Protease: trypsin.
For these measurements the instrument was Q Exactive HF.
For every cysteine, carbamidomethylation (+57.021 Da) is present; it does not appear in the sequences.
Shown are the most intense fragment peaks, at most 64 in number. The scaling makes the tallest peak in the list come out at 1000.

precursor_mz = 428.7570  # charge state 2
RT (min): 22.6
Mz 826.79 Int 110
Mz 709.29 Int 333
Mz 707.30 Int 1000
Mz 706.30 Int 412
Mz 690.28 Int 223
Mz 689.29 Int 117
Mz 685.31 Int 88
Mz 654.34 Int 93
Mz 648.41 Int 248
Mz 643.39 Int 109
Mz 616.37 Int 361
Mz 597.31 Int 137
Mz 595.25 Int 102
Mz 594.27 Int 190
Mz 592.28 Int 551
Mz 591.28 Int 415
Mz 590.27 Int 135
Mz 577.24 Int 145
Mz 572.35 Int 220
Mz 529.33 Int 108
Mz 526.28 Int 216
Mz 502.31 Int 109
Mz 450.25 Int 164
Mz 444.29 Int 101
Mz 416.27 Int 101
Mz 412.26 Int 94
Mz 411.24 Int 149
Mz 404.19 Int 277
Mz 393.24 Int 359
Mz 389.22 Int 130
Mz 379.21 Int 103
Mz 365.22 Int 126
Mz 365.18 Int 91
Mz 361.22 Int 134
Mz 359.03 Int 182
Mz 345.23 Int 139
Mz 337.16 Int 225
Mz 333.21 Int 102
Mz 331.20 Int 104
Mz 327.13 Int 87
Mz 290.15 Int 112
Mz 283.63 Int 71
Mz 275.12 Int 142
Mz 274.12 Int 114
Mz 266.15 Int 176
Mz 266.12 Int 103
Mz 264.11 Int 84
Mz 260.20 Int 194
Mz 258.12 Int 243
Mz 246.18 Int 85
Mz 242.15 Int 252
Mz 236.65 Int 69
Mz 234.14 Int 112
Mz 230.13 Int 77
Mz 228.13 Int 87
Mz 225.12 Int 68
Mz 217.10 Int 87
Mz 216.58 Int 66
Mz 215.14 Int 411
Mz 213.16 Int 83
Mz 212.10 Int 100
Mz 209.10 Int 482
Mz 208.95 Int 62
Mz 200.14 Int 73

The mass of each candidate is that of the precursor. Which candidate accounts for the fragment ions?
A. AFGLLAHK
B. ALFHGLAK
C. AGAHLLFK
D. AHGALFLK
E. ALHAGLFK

Candidate D. Matched b and y ion counts: 3 for A, 2 for B, 3 for C, 8 for D and 2 for E.

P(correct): 0.98
Peaks accounted for:
* 209.10 = b2
* 393.24 = y7^2
* 648.41 = y6
* 337.16 = b4
* 260.20 = y2
* 450.25 = b5
* 597.31 = b6
* 266.12 = b3